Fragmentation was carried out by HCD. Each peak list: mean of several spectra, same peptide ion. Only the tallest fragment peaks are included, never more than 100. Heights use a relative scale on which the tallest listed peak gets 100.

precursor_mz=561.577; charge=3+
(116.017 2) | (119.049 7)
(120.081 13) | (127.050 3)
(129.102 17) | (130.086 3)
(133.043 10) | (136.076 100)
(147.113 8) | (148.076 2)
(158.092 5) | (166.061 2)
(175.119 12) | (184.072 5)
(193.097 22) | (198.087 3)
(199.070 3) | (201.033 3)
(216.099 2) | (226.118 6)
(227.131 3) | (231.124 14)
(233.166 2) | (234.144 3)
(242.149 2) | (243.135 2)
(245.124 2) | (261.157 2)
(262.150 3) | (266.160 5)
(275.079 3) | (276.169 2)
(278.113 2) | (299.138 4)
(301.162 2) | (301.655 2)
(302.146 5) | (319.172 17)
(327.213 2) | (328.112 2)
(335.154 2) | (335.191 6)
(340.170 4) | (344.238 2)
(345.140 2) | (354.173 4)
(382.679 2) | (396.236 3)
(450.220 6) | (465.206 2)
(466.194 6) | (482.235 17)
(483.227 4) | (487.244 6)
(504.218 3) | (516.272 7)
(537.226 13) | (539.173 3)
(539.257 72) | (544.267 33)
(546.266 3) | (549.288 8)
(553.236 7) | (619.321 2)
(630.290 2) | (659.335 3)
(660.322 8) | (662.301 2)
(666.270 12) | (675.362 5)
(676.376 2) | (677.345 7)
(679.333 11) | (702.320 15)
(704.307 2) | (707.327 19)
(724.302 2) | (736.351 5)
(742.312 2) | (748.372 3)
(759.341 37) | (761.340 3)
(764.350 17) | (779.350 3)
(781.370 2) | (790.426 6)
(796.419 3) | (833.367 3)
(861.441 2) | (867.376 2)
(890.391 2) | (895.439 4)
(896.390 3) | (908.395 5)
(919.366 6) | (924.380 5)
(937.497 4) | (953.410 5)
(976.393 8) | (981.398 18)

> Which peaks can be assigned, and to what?
y1 at 175.119 | y2 at 262.150 | y3 at 319.172 | y4 at 482.235 | y5 at 539.257 | y6 at 702.320 | y7 at 759.341 | y8 at 919.366 | y9 at 976.393 | b3 at 327.213 | b4 at 487.244 | b5 at 544.267 | b6 at 707.327 | b7 at 764.350 | b7²⁺ at 382.679 | b8 at 924.380 | b9 at 981.398 | y1-NH3 at 158.092 | y2-NH3 at 245.124 | y3-H2O at 301.162 | y3-NH3 at 302.146 | y4-NH3 at 465.206 | y7-NH3 at 742.312 | a5 at 516.272 | a6 at 679.333 | a7 at 736.351 | a8 at 896.390 | a9 at 953.410 | int(GC(cam)G) at 275.079 | int(GYG) at 278.113 | C(cam) immonium at 133.043 | Y immonium at 136.076

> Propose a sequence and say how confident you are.
  RLGC(cam)GYGC(cam)GYGYGSR (prob. 99%)